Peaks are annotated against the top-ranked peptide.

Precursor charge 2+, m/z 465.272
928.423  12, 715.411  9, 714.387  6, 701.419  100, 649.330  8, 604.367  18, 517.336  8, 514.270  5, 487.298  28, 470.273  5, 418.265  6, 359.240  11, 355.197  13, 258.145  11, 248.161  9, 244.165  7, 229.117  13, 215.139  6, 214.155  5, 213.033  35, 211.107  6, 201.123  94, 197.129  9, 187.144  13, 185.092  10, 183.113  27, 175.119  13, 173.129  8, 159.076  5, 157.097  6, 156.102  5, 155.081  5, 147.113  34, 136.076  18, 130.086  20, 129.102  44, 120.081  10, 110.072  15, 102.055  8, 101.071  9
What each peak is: y1 = 147.113, y2 = 248.161, y4 = 418.265, y5 = 517.336, y6 = 604.367, y7 = 701.419, b2 = 229.117, y1-H2O = 129.102, y1-NH3 = 130.086, b2-H2O = 211.107, a1 = 102.055, a2 = 201.123, PS-CO internal = 157.097, PS internal = 185.092, VP internal = 197.129, SVA internal = 258.145, PSVA internal = 355.197
Top candidate: EVPSVAVTK (90%)
Modified residues: none
Elemental formula: C41H72N10O14
Calculated monoisotopic mass: 928.5229 Da
Backbone bonds with an ion: 6 of 8
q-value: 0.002
From protein: Caveolae-associated protein 4a (cavin4a, A1L260)
Protein's organism: Danio rerio
Residues whose order the peaks leave open: E1-V2, A6-V7

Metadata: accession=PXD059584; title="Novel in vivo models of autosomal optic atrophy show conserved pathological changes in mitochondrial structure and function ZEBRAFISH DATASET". The analysed material came from Danio rerio. The sample: material: larval heads. Proteins were subjected to digestion with trypsin. Instrument | Q Exactive. The software merged each recognised isotope cluster into one peak at charge 1.